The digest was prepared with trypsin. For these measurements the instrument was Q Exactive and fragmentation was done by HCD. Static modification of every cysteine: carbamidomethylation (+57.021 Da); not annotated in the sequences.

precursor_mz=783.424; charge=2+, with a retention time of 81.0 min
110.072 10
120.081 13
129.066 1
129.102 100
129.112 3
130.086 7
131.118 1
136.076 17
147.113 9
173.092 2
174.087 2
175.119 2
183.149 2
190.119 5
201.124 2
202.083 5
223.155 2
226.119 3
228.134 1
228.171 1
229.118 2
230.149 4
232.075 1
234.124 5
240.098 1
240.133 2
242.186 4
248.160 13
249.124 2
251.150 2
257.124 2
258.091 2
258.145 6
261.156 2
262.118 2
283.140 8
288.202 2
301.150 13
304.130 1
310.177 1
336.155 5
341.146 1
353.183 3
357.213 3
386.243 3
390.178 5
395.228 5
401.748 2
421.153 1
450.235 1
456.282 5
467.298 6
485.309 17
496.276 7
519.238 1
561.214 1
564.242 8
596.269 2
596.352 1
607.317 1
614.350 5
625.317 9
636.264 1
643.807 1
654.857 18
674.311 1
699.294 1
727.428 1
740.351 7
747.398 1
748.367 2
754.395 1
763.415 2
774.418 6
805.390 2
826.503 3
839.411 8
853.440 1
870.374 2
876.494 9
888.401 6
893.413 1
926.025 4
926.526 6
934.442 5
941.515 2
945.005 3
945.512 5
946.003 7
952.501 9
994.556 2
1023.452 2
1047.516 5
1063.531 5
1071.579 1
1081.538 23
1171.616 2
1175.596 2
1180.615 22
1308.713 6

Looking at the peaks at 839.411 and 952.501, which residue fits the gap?
The gap comes to 113.090. The residue that fits is leucine or isoleucine (L/I), residue mass 113.084.

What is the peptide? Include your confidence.
  SGIKVELVDETFTK | 99%

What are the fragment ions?
imm. F 120.081
y1-H2O 129.102
y1-NH3 130.086
y1 147.113
internal-VE-CO 201.124
internal-KV 228.171
internal-VE 229.118
a3 230.149
b3-H2O 240.133
internal-IK 242.186
y2 248.160
internal-TF 249.124
b3 258.145
internal-KVE 357.213
b4 386.243
y3 395.228
b5-H2O 467.298
b5 485.309
y4 496.276
y5-H2O 607.317
b6 614.350
y5 625.317
y11²⁺ 654.857
b7 727.428
y6 740.351
precursor-H2O²⁺ 774.418
b8 826.503
y7 839.411
b9 941.515
y8 952.501
y9-H2O 1063.531
y9 1081.538
b11 1171.616
y10 1180.615
y11 1308.713

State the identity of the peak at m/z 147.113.
m/z 147.113 represents y1, namely the last residue (K), charge 1+.